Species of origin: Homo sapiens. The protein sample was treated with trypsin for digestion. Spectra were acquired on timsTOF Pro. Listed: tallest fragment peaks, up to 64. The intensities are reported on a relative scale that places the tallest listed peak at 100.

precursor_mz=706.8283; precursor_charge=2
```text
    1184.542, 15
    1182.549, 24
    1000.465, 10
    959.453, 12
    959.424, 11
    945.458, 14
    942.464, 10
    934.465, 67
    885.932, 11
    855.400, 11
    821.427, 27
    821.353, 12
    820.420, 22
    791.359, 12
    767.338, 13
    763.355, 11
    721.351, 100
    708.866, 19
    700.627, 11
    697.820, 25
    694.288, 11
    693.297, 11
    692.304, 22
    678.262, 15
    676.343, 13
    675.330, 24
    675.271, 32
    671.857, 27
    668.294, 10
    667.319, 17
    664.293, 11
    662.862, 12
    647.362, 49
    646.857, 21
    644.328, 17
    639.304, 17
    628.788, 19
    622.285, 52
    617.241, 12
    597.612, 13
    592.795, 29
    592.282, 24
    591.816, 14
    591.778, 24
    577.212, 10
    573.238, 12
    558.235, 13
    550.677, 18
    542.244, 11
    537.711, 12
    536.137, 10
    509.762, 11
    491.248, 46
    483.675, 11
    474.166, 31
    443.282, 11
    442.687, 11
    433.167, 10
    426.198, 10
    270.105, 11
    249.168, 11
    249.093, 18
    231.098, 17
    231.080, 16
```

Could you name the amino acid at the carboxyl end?
K, lysine.

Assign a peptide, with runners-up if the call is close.
* TETM(ox)NVVMETNK [99%]

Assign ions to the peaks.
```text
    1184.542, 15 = unknown
    1182.549, 24 = y10
    1000.465, 10 = unknown
    959.453, 12 = unknown
    959.424, 11 = unknown
    945.458, 14 = unknown
    942.464, 10 = unknown
    934.465, 67 = y8
    885.932, 11 = unknown
    855.400, 11 = unknown
    821.427, 27 = unknown
    821.353, 12 = unknown
    820.420, 22 = y7
    791.359, 12 = b7
    767.338, 13 = unknown
    763.355, 11 = unknown
    721.351, 100 = y6
    708.866, 19 = unknown
    700.627, 11 = unknown
    697.820, 25 = precursor-H2O++
    694.288, 11 = unknown
    693.297, 11 = unknown
    692.304, 22 = unknown
    678.262, 15 = unknown
    676.343, 13 = unknown
    675.330, 24 = unknown
    675.271, 32 = b6-NH3
    671.857, 27 = unknown
    668.294, 10 = unknown
    667.319, 17 = unknown
    664.293, 11 = unknown
    662.862, 12 = unknown
    647.362, 49 = unknown
    646.857, 21 = unknown
    644.328, 17 = unknown
    639.304, 17 = unknown
    628.788, 19 = unknown
    622.285, 52 = y5
    617.241, 12 = unknown
    597.612, 13 = unknown
    592.795, 29 = unknown
    592.282, 24 = y10++ isotope
    591.816, 14 = unknown
    591.778, 24 = y10++
    577.212, 10 = unknown
    573.238, 12 = unknown
    558.235, 13 = unknown
    550.677, 18 = unknown
    542.244, 11 = unknown
    537.711, 12 = unknown
    536.137, 10 = unknown
    509.762, 11 = unknown
    491.248, 46 = y4
    483.675, 11 = unknown
    474.166, 31 = unknown
    443.282, 11 = unknown
    442.687, 11 = unknown
    433.167, 10 = unknown
    426.198, 10 = unknown
    270.105, 11 = unknown
    249.168, 11 = unknown
    249.093, 18 = unknown
    231.098, 17 = b2
    231.080, 16 = unknown
```

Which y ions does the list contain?
y4, y5, y6, y7, y8 and y10.

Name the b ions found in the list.
b2 and b7.

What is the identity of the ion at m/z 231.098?
The signal at m/z 231.098 is annotated b2: the first 2 residues (TE), charge 1+.